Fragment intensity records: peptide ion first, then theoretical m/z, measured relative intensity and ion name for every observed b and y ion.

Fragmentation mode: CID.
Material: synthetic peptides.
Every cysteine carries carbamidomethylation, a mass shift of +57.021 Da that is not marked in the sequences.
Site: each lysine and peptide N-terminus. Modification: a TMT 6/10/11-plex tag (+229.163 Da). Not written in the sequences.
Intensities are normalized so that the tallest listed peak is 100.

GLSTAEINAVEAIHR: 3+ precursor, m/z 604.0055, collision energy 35
- 1185.67 (1) <b10>
- 1086.60 (9) <b9>
- 1022.57 (3) <y9>
- 1015.56 (7) <b8>
- 909.49 (34) <y8>
- 901.52 (24) <b7>
- 818.45 (18) <b14++>
- 795.45 (27) <y7>
- 788.44 (100) <b6>
- 724.41 (57) <y6>
- 705.87 (2) <y13++>
- 659.39 (24) <b5>
- 625.34 (83) <y5>
- 588.36 (13) <b4>
- 576.31 (3) <y10++>
- 511.79 (13) <y9++>
- 496.30 (34) <y4>
- 487.31 (3) <b3>
- 455.25 (13) <y8++>
- 425.26 (16) <y3>
- 400.28 (3) <b2>
- 398.23 (6) <y7++>
- 362.71 (8) <y6++>
- 313.17 (4) <y5++>
- 312.18 (13) <y2>
- 175.12 (2) <y1>

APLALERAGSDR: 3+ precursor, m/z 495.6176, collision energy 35
- 824.51 (5) <b6>
- 695.47 (5) <b5>
- 655.87 (100) <b11++>
- 598.35 (3) <b10++>
- 592.82 (14) <y11++>
- 582.38 (13) <b4>
- 554.84 (2) <b9++>
- 511.34 (5) <b3>
- 505.24 (8) <y5>
- 487.75 (2) <y9++>
- 434.20 (5) <y4>
- 395.69 (1) <y7++>
- 331.17 (9) <y6++>
- 301.21 (7) <b1>
- 175.12 (13) <y1>

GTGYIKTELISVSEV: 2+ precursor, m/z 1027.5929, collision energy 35
- 1534.92 (7) <b10>
- 1446.86 (2) <y11>
- 1421.84 (6) <b9>
- 1333.78 (6) <y10>
- 1308.76 (5) <b8>
- 1179.71 (3) <b7>
- 1078.67 (6) <b6>
- 976.52 (3) <y9>
- 969.05 (40) <b14++>
- 904.53 (43) <b13++>
- 884.50 (2) <y14++>
- 875.47 (1) <y8>
- 861.02 (29) <b12++>
- 811.48 (79) <b11++>
- 805.47 (2) <y12++>
- 767.97 (100) <b10++>
- 746.43 (3) <y7>
- 721.41 (6) <b5>
- 711.42 (68) <b9++>
- 654.88 (51) <b8++>
- 608.32 (4) <b4>
- 590.36 (4) <b7++>
- 445.26 (2) <b3>
- 388.24 (1) <b2>

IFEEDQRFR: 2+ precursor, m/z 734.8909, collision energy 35
- 1294.66 (9) <b8>
- 1126.53 (3) <y8>
- 863.43 (100) <b5>
- 850.42 (9) <y6>
- 748.41 (9) <b4>
- 647.84 (18) <b8++>
- 619.37 (18) <b3>
- 606.35 (70) <y4>
- 574.30 (6) <b7++>
- 563.77 (9) <y8++>
- 490.32 (6) <b2>
- 478.29 (6) <y3>
- 425.71 (3) <y6++>
- 343.25 (6) <b1>
- 322.19 (3) <y2>

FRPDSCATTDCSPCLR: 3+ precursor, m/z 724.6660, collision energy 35
- 1639.65 (1) <y14>
- 1427.57 (12) <y12>
- 1180.51 (4) <y10>
- 1164.57 (1) <b8>
- 1109.47 (7) <y9>
- 1063.52 (1) <b7>
- 1008.42 (40) <y8>
- 999.44 (10) <b15++>
- 942.90 (10) <b14++>
- 907.38 (12) <y7>
- 898.38 (2) <y15++>
- 862.88 (5) <b13++>
- 832.45 (1) <b5>
- 814.36 (15) <b12++>
- 792.35 (47) <y6>
- 771.80 (2) <y13++>
- 770.84 (7) <b11++>
- 745.42 (7) <b4>
- 714.29 (6) <y12++>
- 690.82 (100) <b10++>
- 670.77 (27) <y11++>
- 633.31 (9) <b9++>
- 632.32 (9) <y5>
- 630.39 (1) <b3>
- 590.76 (4) <y10++>
- 582.79 (10) <b8++>
- 545.29 (14) <y4>
- 533.34 (2) <b2>
- 532.26 (5) <b7++>
- 496.74 (6) <b6++>
- 416.73 (5) <b5++>
- 377.24 (2) <b1>
- 373.21 (32) <b4++>
- 288.20 (1) <y2>
- 267.17 (4) <b2++>

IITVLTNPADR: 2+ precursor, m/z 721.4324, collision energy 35
- 1267.75 (40) <b10>
- 1152.72 (3) <b9>
- 1099.61 (100) <y10>
- 1081.68 (4) <b8>
- 986.53 (76) <y9>
- 984.63 (31) <b7>
- 885.48 (28) <y8>
- 870.59 (24) <b6>
- 786.41 (45) <y7>
- 769.54 (42) <b5>
- 673.33 (27) <y6>
- 656.45 (44) <b4>
- 572.28 (15) <y5>
- 557.39 (37) <b3>
- 458.24 (18) <y4>
- 456.34 (40) <b2>
- 343.25 (60) <b1>
- 290.15 (1) <y2>

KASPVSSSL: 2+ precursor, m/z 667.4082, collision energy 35
- 1115.68 (2) <b7>
- 1028.65 (7) <b6>
- 941.62 (19) <b5>
- 747.39 (3) <y8>
- 745.50 (29) <b3>
- 676.35 (2) <y7>
- 601.86 (100) <b8++>
- 589.32 (23) <y6>
- 587.43 (39) <b1>
- 558.34 (86) <b7++>
- 514.83 (53) <b6++>
- 471.31 (64) <b5++>
- 421.78 (6) <b4++>
- 393.20 (2) <y4>
- 219.13 (3) <y2>

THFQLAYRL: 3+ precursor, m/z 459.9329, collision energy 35
- 910.51 (1) <y7>
- 763.45 (19) <y6>
- 743.40 (2) <b4>
- 635.39 (70) <y5>
- 623.85 (2) <b8++>
- 615.35 (22) <b3>
- 545.80 (1) <b7++>
- 524.29 (2) <y8++>
- 522.30 (47) <y4>
- 468.28 (51) <b2>
- 451.27 (16) <y3>
- 428.75 (30) <b5++>
- 382.23 (3) <y6++>
- 372.21 (100) <b4++>
- 331.22 (4) <b1>
- 318.20 (1) <y5++>
- 308.18 (12) <b3++>
- 288.20 (2) <y2>
- 234.64 (5) <b2++>

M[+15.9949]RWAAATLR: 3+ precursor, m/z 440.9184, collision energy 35
- 573.82 (100) <b8++>
- 531.32 (50) <y5>
- 517.28 (100) <b7++>
- 175.12 (50) <y1>

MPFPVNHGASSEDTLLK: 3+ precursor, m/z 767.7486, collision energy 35
- 1500.79 (2) <y12>
- 1386.74 (6) <y11>
- 1249.68 (47) <y10>
- 1192.66 (33) <y9>
- 1180.61 (3) <b9>
- 1121.63 (54) <y8>
- 1109.58 (3) <b8>
- 1052.55 (27) <b7>
- 1034.59 (47) <y7>
- 971.02 (62) <y16++>
- 963.49 (49) <b16++>
- 947.56 (41) <y6>
- 915.50 (89) <b6>
- 906.94 (91) <b15++>
- 850.40 (56) <b14++>
- 848.96 (32) <y14++>
- 818.52 (77) <y5>
- 801.45 (63) <b5>
- 800.43 (66) <y13++>
- 799.88 (58) <b13++>
- 750.90 (23) <y12++>
- 742.36 (53) <b12++>
- 703.49 (84) <y4>
- 702.38 (10) <b4>
- 693.87 (60) <y11++>
- 677.84 (6) <b11++>
- 634.33 (48) <b10++>
- 625.35 (53) <y10++>
- 605.33 (36) <b3>
- 602.44 (52) <y3>
- 596.83 (2) <y9++>
- 590.81 (96) <b9++>
- 561.32 (5) <y8++>
- 555.29 (94) <b8++>
- 526.78 (46) <b7++>
- 517.80 (6) <y7++>
- 489.36 (100) <y2>
- 474.28 (6) <y6++>
- 458.26 (4) <b2>
- 376.28 (93) <y1>
- 361.21 (34) <b1>
- 352.25 (2) <y4++>
- 301.73 (4) <y3++>
- 245.18 (1) <y2++>

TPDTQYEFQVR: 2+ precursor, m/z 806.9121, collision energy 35
- 1438.71 (7) <b10>
- 1339.64 (9) <b9>
- 1282.61 (89) <y10>
- 1211.58 (7) <b8>
- 1185.55 (3) <y9>
- 1070.53 (100) <y8>
- 1064.51 (30) <b7>
- 969.48 (3) <y7>
- 935.47 (8) <b6>
- 841.42 (7) <y6>
- 772.40 (13) <b5>
- 678.36 (4) <y5>
- 644.35 (3) <b4>
- 641.81 (4) <y10++>
- 549.31 (31) <y4>
- 543.30 (64) <b3>
- 428.27 (8) <b2>
- 402.25 (1) <y3>
- 331.22 (30) <b1>
- 274.19 (1) <y2>

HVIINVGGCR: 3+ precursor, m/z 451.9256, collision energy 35
- 806.51 (4) <b5>
- 775.39 (7) <y7>
- 692.47 (11) <b4>
- 662.30 (17) <y6>
- 579.38 (31) <b3>
- 548.26 (16) <y5>
- 481.80 (11) <b7++>
- 466.30 (13) <b2>
- 444.74 (2) <y8++>
- 403.76 (100) <b5++>
- 392.17 (8) <y3>
- 388.20 (12) <y7++>
- 367.23 (5) <b1>
- 346.74 (25) <b4++>
- 331.66 (4) <y6++>
- 290.19 (17) <b3++>
- 274.63 (6) <y5++>
- 233.65 (2) <b2++>
- 175.12 (4) <y1>

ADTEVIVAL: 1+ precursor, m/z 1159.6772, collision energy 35
- 1028.58 (75) <b8>
- 957.55 (100) <b7>
- 858.48 (89) <b6>
- 745.39 (57) <b5>
- 744.45 (2) <y7>
- 646.32 (30) <b4>
- 517.28 (4) <b3>
- 416.23 (7) <b2>